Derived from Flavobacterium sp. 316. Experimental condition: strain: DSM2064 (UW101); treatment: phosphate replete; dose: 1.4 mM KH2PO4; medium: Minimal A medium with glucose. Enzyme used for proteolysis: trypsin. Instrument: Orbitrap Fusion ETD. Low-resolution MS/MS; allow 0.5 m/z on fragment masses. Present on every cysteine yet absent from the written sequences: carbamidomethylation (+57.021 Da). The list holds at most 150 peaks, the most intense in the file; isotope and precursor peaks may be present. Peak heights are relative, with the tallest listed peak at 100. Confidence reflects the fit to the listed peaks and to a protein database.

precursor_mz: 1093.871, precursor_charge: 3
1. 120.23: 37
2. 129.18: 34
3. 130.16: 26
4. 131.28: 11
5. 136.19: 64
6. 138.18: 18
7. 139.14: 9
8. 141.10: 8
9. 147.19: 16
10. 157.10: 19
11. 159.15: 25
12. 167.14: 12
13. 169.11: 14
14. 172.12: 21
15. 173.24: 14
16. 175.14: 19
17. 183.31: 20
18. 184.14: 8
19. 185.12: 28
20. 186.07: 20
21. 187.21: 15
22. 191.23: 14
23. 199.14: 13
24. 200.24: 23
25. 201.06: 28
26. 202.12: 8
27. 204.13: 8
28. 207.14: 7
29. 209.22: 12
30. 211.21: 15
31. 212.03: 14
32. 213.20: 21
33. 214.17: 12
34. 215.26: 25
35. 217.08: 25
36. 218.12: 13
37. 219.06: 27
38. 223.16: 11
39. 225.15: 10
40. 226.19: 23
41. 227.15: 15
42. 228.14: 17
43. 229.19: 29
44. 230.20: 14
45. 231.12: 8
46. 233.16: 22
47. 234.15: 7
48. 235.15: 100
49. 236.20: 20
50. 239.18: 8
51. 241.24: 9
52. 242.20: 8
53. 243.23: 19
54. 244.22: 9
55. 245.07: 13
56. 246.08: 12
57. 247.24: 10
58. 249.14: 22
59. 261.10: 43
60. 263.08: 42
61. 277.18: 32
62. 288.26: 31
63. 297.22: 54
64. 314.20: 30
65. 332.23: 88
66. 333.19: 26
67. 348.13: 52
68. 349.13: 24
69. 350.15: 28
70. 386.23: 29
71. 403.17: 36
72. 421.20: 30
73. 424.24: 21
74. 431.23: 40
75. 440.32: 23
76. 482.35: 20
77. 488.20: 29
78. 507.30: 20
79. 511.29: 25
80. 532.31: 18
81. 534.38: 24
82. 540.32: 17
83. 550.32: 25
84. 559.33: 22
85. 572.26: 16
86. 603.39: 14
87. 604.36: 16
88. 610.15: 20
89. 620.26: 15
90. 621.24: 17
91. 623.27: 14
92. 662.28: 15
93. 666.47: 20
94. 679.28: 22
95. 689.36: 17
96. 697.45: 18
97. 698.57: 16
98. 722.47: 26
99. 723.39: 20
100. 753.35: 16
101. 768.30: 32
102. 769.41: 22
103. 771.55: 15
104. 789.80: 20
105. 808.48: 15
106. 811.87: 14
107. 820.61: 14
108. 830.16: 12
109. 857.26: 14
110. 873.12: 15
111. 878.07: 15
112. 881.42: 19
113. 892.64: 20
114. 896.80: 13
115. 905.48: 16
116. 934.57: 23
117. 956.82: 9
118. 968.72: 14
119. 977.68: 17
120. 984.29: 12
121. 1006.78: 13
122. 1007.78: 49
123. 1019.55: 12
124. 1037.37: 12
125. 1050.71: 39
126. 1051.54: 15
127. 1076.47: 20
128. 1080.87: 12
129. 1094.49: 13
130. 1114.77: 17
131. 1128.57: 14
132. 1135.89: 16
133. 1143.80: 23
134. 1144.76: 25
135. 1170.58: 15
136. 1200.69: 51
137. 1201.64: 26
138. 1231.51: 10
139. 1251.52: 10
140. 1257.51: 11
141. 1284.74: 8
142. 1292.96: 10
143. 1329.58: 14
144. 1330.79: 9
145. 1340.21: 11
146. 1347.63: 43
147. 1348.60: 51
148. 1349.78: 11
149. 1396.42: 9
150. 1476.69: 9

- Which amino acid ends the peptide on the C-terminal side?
  Residue: lysine (K).

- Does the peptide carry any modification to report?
  Negative.

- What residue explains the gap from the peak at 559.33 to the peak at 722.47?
  With a residue mass of 163.06, tyrosine (Y) matches the gap of 163.14.

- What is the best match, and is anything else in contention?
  {"DFSAFEAILSVSPYYNKPTQEGIYQHFK": 0.99}

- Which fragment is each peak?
  a2: 235.15
immonium Y: 136.19
y11: 1347.63
b2: 263.08
y3: 431.23
y17^2: 1050.71
immonium F: 120.23
b4-18: 403.17
y1-18: 129.18
y2-17: 277.18
b7: 768.30
b4: 421.20
b3: 350.15
y5: 722.47
y19^2: 1143.80
y4: 559.33
b6-18: 679.28
b8: 881.42
y1: 147.19
b2-18: 245.07
y3-18^2: 207.14

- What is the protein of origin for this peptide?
  4-hydroxy-tetrahydrodipicolinate synthase (dapA, A0ABY0LUX7, Flavobacterium anhuiense), residues 95 to 122.

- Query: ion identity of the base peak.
  The signal at m/z 235.15 is annotated a2: the first 2 residues (DF), charge 1+, minus CO.

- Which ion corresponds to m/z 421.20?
  The peak at m/z 421.20 belongs to b4, i.e. the first 4 residues (DFSA), charge 1+.

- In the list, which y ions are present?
  y1, y3, y4, y5, y11, y17 and y19.